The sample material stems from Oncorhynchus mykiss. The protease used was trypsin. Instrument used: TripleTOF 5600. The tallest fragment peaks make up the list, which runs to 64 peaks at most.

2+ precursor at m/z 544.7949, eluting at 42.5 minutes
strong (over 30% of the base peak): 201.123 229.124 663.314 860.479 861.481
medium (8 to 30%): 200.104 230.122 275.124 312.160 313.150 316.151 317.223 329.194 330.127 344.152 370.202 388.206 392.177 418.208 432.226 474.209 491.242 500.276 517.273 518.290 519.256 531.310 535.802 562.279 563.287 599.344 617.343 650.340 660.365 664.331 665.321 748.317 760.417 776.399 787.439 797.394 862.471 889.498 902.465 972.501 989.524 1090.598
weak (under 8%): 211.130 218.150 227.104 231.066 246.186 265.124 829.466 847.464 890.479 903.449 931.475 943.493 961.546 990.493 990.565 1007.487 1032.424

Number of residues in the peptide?
It has 11 residues.

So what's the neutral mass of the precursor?
Multiplying (m/z − 1.00728) by 2 gives a neutral mass of 1087.575 Da.

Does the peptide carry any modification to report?
Yes. To be listed: carbamidomethylation on C10.

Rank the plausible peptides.
GAALITAVGC[+57.0215]R [99%]

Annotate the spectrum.
  889.498 y8
  392.177 y3
  562.279 y5
  491.242 y4
  200.104 b3
  535.802 p-18^2+
  474.209 y4-17

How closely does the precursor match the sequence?
Theoretical m/z = 544.7977, thus error = -5.1 ppm.

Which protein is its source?
hexokinase (GSONMT00075456001, A0A060WN41), residues 987 to 997 (shared; other genes: 31).